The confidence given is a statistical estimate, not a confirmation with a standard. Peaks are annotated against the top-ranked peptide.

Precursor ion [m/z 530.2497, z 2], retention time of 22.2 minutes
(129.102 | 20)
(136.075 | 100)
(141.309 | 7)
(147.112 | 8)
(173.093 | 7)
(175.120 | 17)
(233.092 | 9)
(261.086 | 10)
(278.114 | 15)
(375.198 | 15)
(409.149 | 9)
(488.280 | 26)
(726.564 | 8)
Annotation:
129.102	y1-18
136.075	imm Y
147.112	y1
261.086	b2-17
278.114	b2
375.198	y3
409.149	b3
488.280	y4
Likeliest peptide: YNMYINNK (confident, 99%)
Precursor mass error: -0.6 ppm | Precursor neutral mass: 1058.485 Da | Residues whose order the peaks leave open: Y1-N2

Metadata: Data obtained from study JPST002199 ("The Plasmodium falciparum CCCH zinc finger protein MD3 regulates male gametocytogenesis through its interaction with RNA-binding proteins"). Recorded for this sample: organism: Plasmodium falciparum. The digesting enzyme was trypsin. Fragmentation = HCD.